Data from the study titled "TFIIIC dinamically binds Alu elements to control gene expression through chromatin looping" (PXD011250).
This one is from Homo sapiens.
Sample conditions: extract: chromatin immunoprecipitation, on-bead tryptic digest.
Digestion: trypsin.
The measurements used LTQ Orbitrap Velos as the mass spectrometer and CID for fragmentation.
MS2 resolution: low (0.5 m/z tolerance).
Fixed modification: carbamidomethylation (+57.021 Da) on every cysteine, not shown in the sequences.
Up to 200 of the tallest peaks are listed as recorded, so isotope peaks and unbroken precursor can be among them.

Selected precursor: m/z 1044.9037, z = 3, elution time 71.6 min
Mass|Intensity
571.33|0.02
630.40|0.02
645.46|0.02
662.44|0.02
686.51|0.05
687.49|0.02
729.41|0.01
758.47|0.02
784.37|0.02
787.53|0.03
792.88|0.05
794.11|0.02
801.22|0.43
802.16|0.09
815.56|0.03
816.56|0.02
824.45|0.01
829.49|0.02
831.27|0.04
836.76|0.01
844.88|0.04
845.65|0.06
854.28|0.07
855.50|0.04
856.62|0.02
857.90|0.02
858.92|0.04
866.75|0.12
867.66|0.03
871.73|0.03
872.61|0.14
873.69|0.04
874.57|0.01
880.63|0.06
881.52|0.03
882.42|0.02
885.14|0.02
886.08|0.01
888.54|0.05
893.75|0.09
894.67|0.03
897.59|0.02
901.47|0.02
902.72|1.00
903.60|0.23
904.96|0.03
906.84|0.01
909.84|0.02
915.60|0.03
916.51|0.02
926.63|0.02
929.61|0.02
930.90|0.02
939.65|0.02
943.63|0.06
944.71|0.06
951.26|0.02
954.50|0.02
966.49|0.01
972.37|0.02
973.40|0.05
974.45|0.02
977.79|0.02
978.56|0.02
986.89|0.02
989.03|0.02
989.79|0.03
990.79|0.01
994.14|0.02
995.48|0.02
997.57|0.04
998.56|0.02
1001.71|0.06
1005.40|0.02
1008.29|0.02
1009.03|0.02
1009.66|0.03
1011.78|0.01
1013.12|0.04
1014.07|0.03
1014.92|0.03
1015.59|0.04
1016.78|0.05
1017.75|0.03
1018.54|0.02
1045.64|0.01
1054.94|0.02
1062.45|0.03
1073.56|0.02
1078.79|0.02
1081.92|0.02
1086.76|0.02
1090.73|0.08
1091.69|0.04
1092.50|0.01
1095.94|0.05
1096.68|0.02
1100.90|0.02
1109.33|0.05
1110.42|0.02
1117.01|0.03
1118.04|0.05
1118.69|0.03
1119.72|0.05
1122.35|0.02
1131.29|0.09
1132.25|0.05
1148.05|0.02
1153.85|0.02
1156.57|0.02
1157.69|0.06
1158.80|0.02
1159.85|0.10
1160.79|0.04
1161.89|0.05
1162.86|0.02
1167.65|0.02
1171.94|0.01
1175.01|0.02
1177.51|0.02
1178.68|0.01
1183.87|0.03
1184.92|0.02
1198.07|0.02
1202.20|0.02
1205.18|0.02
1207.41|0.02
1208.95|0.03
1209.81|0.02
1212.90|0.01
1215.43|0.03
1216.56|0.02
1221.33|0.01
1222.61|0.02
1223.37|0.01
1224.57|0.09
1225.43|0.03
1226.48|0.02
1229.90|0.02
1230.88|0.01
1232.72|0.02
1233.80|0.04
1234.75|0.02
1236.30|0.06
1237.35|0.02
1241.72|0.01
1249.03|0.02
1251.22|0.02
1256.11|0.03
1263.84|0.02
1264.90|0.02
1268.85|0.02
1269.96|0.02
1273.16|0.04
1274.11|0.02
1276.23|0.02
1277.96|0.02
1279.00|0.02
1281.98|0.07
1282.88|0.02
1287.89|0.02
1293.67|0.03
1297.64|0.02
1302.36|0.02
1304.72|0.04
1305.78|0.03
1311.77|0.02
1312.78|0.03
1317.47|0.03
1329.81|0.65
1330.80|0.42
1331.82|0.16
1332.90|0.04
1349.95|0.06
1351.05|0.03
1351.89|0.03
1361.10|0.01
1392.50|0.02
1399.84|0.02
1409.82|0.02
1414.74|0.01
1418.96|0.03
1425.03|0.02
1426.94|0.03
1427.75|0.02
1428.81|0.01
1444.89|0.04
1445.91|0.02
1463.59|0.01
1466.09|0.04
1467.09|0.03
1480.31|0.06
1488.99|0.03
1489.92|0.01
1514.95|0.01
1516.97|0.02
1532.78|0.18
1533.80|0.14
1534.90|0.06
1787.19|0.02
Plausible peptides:
1) ISTLRDETGAIFIDRDPAAFAPILNFLR - 0.99
Calculated monoisotopic mass: 3131.6768 Da
Precursor error: +4.0 ppm
Matched intensity: 45%
Bonds covered: 13 of 27
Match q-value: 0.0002
Neutral mass: 3131.689 Da
Residues the ladder does not order: I1-R5, T8-I11, I13-D14, P22-I23, L24-R28
Assignments:
902.72 b16(2+)
1329.81 y12
801.22 y14(2+)
1330.80 y12 13C
1532.78 b14
1533.80 b14 13C
872.61 y7
1159.85 y21(2+)
1224.57 y22(2+)
1131.29 b21(2+)
893.75 b16-H2O(2+)
1090.73 y9
943.63 y8
1157.69 b11
686.51 b6
873.69 y7 13C
1444.89 y13
1091.69 y9 13C
1304.72 b12
815.56 b7
1305.78 b12 13C
1158.80 b11 13C
662.44 y5
1399.84 b13-H2O
1232.72 y11
571.33 b5
687.49 b6 13C
1445.91 y13 13C